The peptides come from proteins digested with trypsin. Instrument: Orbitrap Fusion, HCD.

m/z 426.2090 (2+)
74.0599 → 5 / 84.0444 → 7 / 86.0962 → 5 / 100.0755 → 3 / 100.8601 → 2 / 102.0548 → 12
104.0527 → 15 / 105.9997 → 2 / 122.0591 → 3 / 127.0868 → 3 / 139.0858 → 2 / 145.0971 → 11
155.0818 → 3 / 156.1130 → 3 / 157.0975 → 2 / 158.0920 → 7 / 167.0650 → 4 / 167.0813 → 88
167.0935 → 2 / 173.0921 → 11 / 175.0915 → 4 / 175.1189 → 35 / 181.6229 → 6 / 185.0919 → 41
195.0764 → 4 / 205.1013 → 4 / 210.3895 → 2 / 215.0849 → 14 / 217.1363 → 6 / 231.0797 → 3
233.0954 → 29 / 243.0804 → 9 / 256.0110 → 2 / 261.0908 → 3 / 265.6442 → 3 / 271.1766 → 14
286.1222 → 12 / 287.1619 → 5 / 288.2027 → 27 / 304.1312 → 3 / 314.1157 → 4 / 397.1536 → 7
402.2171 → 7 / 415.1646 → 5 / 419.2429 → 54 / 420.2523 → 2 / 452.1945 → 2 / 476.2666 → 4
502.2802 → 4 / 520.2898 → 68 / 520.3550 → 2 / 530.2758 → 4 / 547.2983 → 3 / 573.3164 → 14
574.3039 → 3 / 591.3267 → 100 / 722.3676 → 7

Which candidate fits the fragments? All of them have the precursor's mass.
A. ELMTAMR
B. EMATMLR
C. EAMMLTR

B, namely EMATMLR. Matched b and y ion counts: 2 for A, 7 for B and 3 for C.

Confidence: 99%
Fragment ions: y5 at 591.3267 | y4 at 520.2898 | y3 at 419.2429 | y1 at 175.1189 | a2 at 233.0954 | y2 at 288.2027 | Imm-M at 104.0527 | y2-NH3 at 271.1766 | y5-H2O at 573.3164 | a1 at 102.0548 | internal AT at 173.0921 | internal AT-CO at 145.0971 | b2-H2O at 243.0804 | Imm-E-H2O at 84.0444 | y6 at 722.3676 | y3-NH3 at 402.2171 | y1-NH3 at 158.0920 | Imm-L/I at 86.0962 | y5-H2O^2 at 287.1619 | b4-H2O at 415.1646 | Imm-T at 74.0599 | b3-H2O at 314.1157 | y4-H2O at 502.2802 | y5-NH3 at 574.3039 | a3 at 304.1312 | b2 at 261.0908 | internal AT-H2O at 155.0818